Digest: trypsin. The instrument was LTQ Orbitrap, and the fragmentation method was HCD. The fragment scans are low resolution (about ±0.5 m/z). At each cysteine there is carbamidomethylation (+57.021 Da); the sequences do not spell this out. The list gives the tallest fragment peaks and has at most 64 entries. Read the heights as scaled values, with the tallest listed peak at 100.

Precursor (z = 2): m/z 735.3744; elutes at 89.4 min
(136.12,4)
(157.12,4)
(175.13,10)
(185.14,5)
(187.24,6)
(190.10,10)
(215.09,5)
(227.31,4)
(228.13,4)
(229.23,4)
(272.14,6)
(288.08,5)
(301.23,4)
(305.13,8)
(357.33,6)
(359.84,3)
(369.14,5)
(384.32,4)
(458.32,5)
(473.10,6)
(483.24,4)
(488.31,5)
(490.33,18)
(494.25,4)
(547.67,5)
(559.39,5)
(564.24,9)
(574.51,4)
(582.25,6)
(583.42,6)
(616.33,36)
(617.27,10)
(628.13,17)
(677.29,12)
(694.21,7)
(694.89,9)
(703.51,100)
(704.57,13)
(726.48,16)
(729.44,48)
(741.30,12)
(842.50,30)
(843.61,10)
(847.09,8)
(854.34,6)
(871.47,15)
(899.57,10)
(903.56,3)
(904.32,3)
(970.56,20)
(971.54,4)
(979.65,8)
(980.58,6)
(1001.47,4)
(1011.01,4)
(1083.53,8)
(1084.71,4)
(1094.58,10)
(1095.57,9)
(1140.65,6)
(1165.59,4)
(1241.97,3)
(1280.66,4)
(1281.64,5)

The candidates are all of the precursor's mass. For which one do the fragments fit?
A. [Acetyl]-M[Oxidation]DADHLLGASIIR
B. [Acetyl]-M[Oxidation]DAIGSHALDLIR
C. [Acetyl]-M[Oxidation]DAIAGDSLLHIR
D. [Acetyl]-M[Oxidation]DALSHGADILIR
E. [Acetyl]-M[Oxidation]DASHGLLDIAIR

A
b and y ions matched in the spectrum: 19 for A, 9 for B, 10 for C, 10 for D and 9 for E.

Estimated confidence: secure
Ion assignments:
y1	175.13
y4	488.31
y5	559.39
y6	616.33
y7	729.44
y8	842.50
y9	979.65
y9^2+	490.33
y10	1094.58
y11^2+	583.42
y12	1280.66
b1	190.10
b2	305.13
b5	628.13
b6	741.30
b7	854.34
y1-H2O	157.12
y3-NH3	384.32
b4-H2O	473.10
precursor-H2O^2+	726.48
y6 M+1	617.27
y8 M+1	843.61
y9 M+1	980.58